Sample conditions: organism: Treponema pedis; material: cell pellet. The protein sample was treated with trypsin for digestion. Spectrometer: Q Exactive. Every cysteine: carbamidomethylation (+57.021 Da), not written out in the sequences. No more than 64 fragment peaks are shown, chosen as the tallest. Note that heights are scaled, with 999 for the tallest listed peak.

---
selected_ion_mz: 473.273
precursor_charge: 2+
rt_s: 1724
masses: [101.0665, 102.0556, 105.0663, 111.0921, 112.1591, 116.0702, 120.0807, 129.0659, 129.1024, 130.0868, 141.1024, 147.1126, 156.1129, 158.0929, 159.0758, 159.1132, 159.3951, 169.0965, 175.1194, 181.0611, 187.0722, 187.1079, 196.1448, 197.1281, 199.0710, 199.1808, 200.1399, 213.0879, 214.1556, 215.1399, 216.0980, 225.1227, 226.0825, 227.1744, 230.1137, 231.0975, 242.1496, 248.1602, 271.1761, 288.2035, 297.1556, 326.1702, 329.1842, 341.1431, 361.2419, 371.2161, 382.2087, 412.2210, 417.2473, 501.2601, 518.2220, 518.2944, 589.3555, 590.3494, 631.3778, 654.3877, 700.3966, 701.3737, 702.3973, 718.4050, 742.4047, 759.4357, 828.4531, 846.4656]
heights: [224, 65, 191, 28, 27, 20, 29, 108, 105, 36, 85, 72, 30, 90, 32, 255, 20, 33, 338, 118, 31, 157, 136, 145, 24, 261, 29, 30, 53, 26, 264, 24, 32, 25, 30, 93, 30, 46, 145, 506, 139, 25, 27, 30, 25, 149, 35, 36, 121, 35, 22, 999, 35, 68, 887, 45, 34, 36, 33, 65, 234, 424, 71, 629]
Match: VSQITELR
Match probability: 0.99
Other contenders: none in contention
Modifications: none | Calculated mass: 944.5291 Da | Backbone bonds with an ion: 7 of 7 | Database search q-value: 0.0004 | Neutral mass: 944.531 Da | Residues the ladder does not order: none
Annotated peaks: imm(E) at 102.0556 | y1-NH3 at 158.0929 | a2 at 159.1132 | b2-H2O at 169.0965 | y1 at 175.1194 | b2 at 187.1079 | internal IT-H2O at 197.1281 | internal TE-H2O at 213.0879 | internal QI-CO at 214.1556 | internal IT at 215.1399 | internal SQ at 216.0980 | internal TE at 231.0975 | internal QI at 242.1496 | y2-NH3 at 271.1761 | y2 at 288.2035 | b3-H2O at 297.1556 | internal SQI at 329.1842 | y6-H2O^2 at 371.2161 | y3 at 417.2473 | y4 at 518.2944 | y5 at 631.3778 | y6-NH3 at 742.4047 | y6 at 759.4357 | y7-H2O at 828.4531 | y7 at 846.4656